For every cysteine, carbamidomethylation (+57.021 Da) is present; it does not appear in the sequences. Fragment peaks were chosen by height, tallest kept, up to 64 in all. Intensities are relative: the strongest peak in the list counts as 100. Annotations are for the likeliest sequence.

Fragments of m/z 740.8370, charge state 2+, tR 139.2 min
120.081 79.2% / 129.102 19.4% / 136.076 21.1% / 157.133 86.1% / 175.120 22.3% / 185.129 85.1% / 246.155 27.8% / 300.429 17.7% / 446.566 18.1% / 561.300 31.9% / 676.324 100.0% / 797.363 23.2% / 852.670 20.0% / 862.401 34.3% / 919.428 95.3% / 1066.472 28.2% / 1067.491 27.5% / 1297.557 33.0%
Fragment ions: 175.12 is y1; 246.16 is y2; 561.30 is y5; 676.32 is y6; 862.40 is y7; 919.43 is y8; 185.13 is b2; 157.13 is a2; 120.08 is imm F
Plausible peptides:
* LADDFGWDVSEAR 0.99
PTMs: none | Monoisotopic mass: 1479.6630 Da | Precursor mass error: -2.4 ppm | Protein match: Translation factor tu domain 2 (THAPSDRAFT_269148, B8C469) | Residues: 613-625 | Observed mass: 1479.659 Da

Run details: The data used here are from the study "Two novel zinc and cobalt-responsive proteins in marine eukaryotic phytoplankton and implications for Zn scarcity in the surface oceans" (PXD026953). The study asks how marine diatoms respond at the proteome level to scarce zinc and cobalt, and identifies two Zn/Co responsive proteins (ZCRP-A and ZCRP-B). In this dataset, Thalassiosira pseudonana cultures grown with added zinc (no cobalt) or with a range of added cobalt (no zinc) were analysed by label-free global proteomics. The sample: organism: Thalassiosira pseudonana; strain: CCMP1335; material: whole cells; treatment: zinc added (no cobalt); time: log phase; medium: EDTA-buffered trace metal seawater medium. The proteins had been digested by trypsin. Spectra were acquired on Q Exactive.